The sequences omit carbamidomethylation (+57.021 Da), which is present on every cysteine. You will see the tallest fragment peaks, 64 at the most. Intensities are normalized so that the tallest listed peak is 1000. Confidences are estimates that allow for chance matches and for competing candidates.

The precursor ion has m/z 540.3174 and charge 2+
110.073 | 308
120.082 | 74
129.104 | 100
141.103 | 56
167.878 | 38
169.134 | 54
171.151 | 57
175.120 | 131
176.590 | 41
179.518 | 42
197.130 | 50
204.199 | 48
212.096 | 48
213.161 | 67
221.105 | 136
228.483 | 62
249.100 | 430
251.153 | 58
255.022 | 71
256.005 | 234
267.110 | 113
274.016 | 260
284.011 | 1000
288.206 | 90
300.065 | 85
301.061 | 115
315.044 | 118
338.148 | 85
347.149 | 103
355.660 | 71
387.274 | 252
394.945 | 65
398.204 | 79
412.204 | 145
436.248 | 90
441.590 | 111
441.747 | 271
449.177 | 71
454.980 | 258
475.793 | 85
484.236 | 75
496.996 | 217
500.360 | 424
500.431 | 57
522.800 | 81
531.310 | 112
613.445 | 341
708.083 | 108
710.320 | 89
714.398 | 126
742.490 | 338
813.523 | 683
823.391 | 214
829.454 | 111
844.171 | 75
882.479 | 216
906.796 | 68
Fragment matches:
  175.120 y1 +R
  288.206 y2 +L
  387.274 y3 +V
  500.360 y4 +I
  613.445 y5 +L
  742.490 y6 +E
  813.523 y7 +A
  475.793 y8++ +H
  267.110 b2 +EH
  338.148 b3 +A
  249.100 b2-H2O
  449.177 b4-H2O
  531.310 precursor-H2O++
  110.073 Imm-H
Leading candidate: EHAELIVLR
Assignment confidence: confident, 99%
Theoretical neutral mass: 1078.6135 Da; Bond coverage: 8 of 8; Protein: Sialidase-2 (NEU2, Q9Y3R4)

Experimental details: The material is from Homo sapiens. The experiment used HCD for fragmentation.